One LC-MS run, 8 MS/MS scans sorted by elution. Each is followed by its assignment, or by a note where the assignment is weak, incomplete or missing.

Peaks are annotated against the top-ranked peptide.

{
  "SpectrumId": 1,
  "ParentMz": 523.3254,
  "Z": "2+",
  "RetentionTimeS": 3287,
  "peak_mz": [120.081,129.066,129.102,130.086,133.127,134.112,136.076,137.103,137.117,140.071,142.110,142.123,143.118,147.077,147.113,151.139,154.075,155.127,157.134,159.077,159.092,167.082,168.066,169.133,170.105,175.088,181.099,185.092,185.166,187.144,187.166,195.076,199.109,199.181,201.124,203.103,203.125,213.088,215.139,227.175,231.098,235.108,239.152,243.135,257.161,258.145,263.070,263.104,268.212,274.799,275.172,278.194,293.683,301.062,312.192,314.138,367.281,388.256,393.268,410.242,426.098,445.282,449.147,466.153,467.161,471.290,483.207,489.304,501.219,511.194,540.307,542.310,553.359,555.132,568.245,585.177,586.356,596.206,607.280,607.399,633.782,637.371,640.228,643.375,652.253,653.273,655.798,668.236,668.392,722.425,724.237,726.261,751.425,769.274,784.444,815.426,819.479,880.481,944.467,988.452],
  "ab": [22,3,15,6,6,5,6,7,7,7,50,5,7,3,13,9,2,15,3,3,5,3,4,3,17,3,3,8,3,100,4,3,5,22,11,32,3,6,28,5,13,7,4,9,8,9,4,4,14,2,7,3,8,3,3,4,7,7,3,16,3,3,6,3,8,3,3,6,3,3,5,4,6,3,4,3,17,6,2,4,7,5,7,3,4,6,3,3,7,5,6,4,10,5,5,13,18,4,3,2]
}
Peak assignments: 199.181 -> a2, 819.479 -> y7, 410.242 -> y7++, 151.139 -> y1, 133.127 -> y1-H2O, 134.112 -> y1-NH3, 722.425 -> y6, 540.307 -> b5, 227.175 -> b2, 607.399 -> y5, 393.268 -> y3
Candidate: LLPDTILEK(+4.03), 80%

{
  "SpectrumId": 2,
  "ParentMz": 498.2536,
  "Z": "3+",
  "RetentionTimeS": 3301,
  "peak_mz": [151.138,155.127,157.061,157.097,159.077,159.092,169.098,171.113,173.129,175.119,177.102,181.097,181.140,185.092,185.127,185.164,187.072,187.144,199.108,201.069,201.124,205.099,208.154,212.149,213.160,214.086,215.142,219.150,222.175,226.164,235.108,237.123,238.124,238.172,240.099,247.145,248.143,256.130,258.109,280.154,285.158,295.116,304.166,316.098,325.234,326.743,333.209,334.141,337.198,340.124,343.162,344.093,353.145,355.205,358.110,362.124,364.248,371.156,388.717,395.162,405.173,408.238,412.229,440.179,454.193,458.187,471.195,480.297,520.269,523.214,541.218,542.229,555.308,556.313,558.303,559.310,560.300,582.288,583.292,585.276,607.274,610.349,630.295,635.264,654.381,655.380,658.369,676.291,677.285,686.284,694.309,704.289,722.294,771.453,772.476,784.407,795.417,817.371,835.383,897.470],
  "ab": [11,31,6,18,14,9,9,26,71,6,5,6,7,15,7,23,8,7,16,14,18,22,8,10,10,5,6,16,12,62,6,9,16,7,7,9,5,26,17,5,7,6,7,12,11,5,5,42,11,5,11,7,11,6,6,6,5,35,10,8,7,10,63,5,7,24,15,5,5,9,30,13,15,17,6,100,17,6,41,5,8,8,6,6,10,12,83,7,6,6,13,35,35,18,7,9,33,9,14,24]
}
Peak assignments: 658.369 -> y6, 412.229 -> y4, 226.164 -> y2, 334.141 -> internal-FGE, 371.156 -> internal-PASD, 722.294 -> b7, 704.289 -> b7-H2O, 155.127 -> y1, 541.218 -> b6-H2O, 256.130 -> b3, 458.187 -> b5, 771.453 -> y7, 157.097 -> a2, 258.109 -> internal-GEA, 185.092 -> b2, 835.383 -> b8, 694.309 -> a7, 337.198 -> y3-H2O, 343.162 -> b4, 817.371 -> b8-H2O, 208.154 -> y2-H2O, 304.166 -> internal-VFG, 240.099 -> internal-GEA-H2O, 635.264 -> internal-PASDTY, 355.205 -> y3, 440.179 -> b5-H2O, 280.154 -> y5++
Candidate: SPASDTYIVFGEAK(+8.01), 99%
Modifications: a heavy SILAC label on K14 | Monoisotopic mass: 1491.7337 Da

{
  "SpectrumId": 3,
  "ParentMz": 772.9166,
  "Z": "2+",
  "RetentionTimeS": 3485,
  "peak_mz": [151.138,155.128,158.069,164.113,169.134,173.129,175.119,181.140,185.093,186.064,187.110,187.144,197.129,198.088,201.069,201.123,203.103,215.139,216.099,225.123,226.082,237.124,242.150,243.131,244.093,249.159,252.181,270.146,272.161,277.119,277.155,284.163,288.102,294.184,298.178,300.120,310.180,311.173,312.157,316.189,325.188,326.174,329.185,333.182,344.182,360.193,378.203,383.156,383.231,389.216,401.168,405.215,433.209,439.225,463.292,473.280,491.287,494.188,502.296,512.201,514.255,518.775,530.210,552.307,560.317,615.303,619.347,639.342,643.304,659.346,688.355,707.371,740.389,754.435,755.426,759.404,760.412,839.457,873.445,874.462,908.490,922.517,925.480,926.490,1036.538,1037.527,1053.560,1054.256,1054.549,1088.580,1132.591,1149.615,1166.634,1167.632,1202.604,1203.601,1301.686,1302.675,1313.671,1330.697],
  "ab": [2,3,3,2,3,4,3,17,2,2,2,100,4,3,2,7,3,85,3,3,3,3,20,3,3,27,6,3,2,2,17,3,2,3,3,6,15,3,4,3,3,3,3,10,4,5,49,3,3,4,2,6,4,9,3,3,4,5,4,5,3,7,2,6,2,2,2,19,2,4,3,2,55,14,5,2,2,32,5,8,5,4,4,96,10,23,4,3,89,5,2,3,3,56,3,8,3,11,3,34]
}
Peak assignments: 187.144 -> a2, 926.490 -> y8, 1054.549 -> y9, 215.139 -> b2, 1167.632 -> y10, 740.389 -> y6, 378.203 -> b3, 1330.697 -> y11, 839.457 -> y7, 249.159 -> internal-LY-CO, 1037.527 -> y9-NH3, 242.150 -> internal-LQ, 639.342 -> y5, 181.140 -> y1, 277.155 -> internal-LY, 310.180 -> y2, 1036.538 -> y9-H2O, 439.225 -> y3, 518.775 -> y9-H2O++, 201.123 -> internal-VT, 552.307 -> y4, 405.215 -> internal-YLQ, 360.193 -> b3-H2O, 491.287 -> b4, 173.129 -> internal-VT-CO, 197.129 -> b2-H2O, 198.088 -> internal-QS-H2O, 1313.671 -> y11-NH3, 216.099 -> internal-QS, 463.292 -> a4, 1149.615 -> y10-H2O, 473.280 -> b4-H2O, 164.113 -> y1-NH3, 619.347 -> b5
Candidate: TLYLQSVTSIEER(+6.02), 99%
Modifications: a heavy SILAC label on R13 | Monoisotopic mass: 1543.8189 Da

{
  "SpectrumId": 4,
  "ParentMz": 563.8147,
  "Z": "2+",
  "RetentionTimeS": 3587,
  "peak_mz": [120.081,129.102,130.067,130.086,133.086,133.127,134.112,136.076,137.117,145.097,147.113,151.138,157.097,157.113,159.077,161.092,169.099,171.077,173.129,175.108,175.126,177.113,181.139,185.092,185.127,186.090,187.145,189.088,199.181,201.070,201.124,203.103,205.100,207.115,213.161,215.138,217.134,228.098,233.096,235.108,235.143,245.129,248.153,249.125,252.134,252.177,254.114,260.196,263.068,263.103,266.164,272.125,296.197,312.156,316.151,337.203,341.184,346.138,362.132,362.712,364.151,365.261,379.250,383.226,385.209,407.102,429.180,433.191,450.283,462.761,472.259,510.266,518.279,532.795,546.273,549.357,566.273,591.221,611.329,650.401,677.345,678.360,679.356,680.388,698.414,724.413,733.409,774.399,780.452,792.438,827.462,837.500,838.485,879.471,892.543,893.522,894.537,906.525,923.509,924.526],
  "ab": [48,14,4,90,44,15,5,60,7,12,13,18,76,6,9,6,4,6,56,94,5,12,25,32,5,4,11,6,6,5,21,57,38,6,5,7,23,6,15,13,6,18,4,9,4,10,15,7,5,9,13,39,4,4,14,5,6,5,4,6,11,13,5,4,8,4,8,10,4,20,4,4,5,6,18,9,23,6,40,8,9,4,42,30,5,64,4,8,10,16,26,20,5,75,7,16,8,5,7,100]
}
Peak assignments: 924.526 -> y8, 175.108 -> a2, 203.103 -> b2, 120.081 -> imm(F), 185.092 -> b2-H2O, 680.388 -> y6, 827.462 -> y7, 462.761 -> y8++, 151.138 -> y1, 546.273 -> internal-PFMGI, 133.127 -> y1-H2O, 266.164 -> y2, 433.191 -> internal-PFMG, 549.357 -> y5, 134.112 -> y1-NH3, 379.250 -> y3, 248.153 -> y2-H2O
Candidate: TTPFMGIIDK(+4.03), 90%
Modifications: a SILAC label on K10 | Monoisotopic mass: 1125.6042 Da

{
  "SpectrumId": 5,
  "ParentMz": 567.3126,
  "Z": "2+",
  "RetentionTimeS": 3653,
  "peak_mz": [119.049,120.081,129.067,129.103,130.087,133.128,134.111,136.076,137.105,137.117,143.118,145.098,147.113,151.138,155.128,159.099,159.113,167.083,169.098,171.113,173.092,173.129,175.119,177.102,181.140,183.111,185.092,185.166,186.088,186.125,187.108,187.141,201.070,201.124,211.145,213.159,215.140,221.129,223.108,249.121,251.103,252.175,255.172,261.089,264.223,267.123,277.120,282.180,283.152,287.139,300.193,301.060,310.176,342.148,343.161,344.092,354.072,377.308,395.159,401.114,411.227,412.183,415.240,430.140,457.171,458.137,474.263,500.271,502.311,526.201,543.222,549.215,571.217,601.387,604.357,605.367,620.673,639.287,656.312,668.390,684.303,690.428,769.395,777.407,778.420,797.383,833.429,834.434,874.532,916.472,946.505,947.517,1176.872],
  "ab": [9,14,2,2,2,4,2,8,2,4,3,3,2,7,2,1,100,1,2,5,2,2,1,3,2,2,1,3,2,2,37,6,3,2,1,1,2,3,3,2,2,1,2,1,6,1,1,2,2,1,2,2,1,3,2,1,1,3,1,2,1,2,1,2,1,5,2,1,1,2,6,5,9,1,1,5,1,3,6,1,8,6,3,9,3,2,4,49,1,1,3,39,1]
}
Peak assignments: 159.113 -> a2, 834.434 -> y7, 947.517 -> y8, 187.108 -> b2, 777.407 -> y6, 151.138 -> y1, 264.223 -> y2, 605.367 -> y4, 171.113 -> internal-LG, 458.137 -> internal-GGDC[+125.0477], 133.128 -> y1-H2O, 342.148 -> internal-C[+125.0477]L, 377.308 -> y3, 143.118 -> internal-LG-CO, 185.166 -> internal-VL-CO, 300.193 -> b3, 474.263 -> y8++, 343.161 -> internal-LGGD, 134.111 -> y1-NH3, 401.114 -> internal-GDC[+125.0477], 169.098 -> b2-H2O, 282.180 -> b3-H2O, 344.092 -> internal-DC[+125.0477], 213.159 -> internal-VL
Candidate: SVLGGDC[+125.0477]LLK[+4.0251], 90%

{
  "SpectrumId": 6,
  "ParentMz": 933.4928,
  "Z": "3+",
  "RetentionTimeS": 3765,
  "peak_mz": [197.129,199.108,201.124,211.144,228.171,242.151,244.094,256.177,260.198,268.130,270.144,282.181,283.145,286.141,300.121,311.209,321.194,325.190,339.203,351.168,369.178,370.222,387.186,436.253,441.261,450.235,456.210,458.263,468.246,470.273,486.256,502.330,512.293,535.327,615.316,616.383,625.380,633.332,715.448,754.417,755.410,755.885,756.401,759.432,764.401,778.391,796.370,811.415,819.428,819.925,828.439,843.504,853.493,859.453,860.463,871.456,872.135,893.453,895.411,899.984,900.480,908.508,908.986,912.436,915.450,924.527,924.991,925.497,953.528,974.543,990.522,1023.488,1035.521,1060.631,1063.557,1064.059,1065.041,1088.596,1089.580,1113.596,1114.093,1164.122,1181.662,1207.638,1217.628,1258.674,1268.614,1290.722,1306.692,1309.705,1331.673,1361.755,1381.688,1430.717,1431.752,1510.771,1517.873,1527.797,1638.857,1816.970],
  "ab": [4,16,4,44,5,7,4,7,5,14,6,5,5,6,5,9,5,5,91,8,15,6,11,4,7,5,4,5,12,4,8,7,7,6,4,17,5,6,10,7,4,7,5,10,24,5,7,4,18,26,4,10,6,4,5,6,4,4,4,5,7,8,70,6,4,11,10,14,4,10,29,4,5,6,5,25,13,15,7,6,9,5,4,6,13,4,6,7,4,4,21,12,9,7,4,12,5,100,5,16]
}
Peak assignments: 908.986 -> y18++, 990.522 -> y19++, 1064.059 -> y20++, 819.428 -> b8, 1816.970 -> y18, 268.130 -> internal-PTS-H2O, 1361.755 -> y13, 924.527 -> y9, 387.186 -> internal-PTST, 759.432 -> y15++, 1114.093 -> y21++ isotope, 486.256 -> internal-PTSTV, 441.261 -> y4, 754.417 -> y7, 900.480 -> y18-NH3++, 512.293 -> y5, 1290.722 -> y12, 256.177 -> y2, 370.222 -> y3, 1060.631 -> y10, 286.141 -> internal-PTS, 871.456 -> y25+++, 1207.638 -> y23++, 633.332 -> internal-PTSTVF, 853.493 -> y8, 1113.596 -> y21++, 860.463 -> y17++, 1164.122 -> y22++, 899.984 -> y18-H2O++, 1517.873 -> y15, 625.380 -> y6, 300.121 -> internal-PSD, 1306.692 -> y25++, 456.210 -> internal-PSDGV
Candidate: SVPTSTVFYPSDGVATEK(+8.01)AVELAANTK(+8.01), 99%
Modifications: a heavy SILAC label on K18 and a heavy SILAC label on K27 | Monoisotopic mass: 2797.4357 Da

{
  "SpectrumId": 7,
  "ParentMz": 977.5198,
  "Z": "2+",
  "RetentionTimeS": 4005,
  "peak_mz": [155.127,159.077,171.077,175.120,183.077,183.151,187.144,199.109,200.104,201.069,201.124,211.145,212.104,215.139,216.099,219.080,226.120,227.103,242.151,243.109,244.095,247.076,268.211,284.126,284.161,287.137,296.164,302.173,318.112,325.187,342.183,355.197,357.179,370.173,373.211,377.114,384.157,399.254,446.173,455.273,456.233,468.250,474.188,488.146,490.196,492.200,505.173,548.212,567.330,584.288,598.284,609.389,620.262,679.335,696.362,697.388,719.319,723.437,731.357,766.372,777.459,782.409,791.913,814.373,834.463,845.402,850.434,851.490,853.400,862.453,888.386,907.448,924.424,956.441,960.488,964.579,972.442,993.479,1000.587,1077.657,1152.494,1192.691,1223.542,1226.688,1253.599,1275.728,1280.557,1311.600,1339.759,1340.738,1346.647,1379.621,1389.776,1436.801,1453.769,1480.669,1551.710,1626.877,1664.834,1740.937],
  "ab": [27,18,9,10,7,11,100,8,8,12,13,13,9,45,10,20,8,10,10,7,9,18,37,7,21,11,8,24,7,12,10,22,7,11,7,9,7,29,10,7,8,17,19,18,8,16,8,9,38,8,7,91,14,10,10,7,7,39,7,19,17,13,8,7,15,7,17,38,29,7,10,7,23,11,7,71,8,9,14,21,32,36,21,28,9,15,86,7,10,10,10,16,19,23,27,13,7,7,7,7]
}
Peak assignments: 187.144 -> a2, 609.389 -> y5, 964.579 -> y8, 215.139 -> b2, 723.437 -> y6, 851.490 -> y7, 268.211 -> y2, 1192.691 -> y10, 399.254 -> y3, 155.127 -> y1, 1453.769 -> y12, 302.173 -> b3, 355.197 -> b4-H2O, 284.161 -> b3-H2O, 1077.657 -> y9, 1389.776 -> y12-CH4SO, 834.463 -> y7-NH3, 1275.728 -> y11-CH4SO, 782.409 -> y13-H2O++, 325.187 -> internal-NPL, 287.137 -> internal-SAQ, 342.183 -> internal-PLM, 377.114 -> internal-NM(+15.99)D, 972.442 -> b9-H2O, 490.196 -> internal-NM(+15.99)DI, 456.233 -> internal-NPLM, 505.173 -> internal-QNM(+15.99)D, 455.273 -> internal-PLMI, 373.211 -> b4, 598.284 -> b6-NH3
Candidate: TISAQNM(+15.99)DILQNPLMIK(+8.01), 99%
Modifications: oxidation on M7 and a heavy SILAC label on K17 | Monoisotopic mass: 1953.0155 Da

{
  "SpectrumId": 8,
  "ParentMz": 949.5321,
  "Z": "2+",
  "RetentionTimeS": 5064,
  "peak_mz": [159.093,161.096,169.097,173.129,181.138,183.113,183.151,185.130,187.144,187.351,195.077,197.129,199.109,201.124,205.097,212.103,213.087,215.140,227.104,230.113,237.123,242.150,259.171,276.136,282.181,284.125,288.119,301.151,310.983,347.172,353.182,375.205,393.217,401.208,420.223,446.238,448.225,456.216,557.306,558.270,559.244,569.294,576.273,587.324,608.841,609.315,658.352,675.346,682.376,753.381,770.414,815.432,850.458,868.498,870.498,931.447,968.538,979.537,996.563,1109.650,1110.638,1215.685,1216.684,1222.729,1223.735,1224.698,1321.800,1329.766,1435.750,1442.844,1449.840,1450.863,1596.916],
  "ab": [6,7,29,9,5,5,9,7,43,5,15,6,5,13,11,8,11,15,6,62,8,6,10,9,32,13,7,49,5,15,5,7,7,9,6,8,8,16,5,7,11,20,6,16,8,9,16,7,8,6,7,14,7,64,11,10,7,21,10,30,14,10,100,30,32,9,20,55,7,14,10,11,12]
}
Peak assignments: 868.498 -> y7, 230.113 -> b2, 301.151 -> b3, 282.181 -> internal-PLA, 1223.735 -> y10 isotope, 1109.650 -> y9, 1222.729 -> y10, 979.537 -> y8-NH3, 1321.800 -> y11, 658.352 -> y5, 587.324 -> y4, 347.172 -> internal-QAF, 284.125 -> b3-NH3, 1596.916 -> y13, 213.087 -> b2-NH3, 559.244 -> b5-NH3, 1449.840 -> y12, 996.563 -> y8, 448.225 -> b4, 212.103 -> b2-H2O, 446.238 -> internal-AFQV, 770.414 -> b7-H2O, 675.346 -> b6, 375.205 -> internal-FQV, 558.270 -> b5-H2O, 576.273 -> b5, 420.223 -> a4
Candidate: TQAFQVLLQPLAC[+125.0477]VLK at M+1, 90%

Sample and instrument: Sample from Homo sapiens. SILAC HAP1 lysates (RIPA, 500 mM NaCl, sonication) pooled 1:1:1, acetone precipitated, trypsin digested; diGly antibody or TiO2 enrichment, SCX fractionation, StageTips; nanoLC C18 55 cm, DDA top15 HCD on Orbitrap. Sample details: strain: HAP1; material: cells; dose: 5 µM; time: 4 hours; extract: diGly (ubiquitin remnant) peptide enrichment. Enzymatic digestion was performed using trypsin. Recorded with HCD fragmentation (instrument: Q Exactive Plus).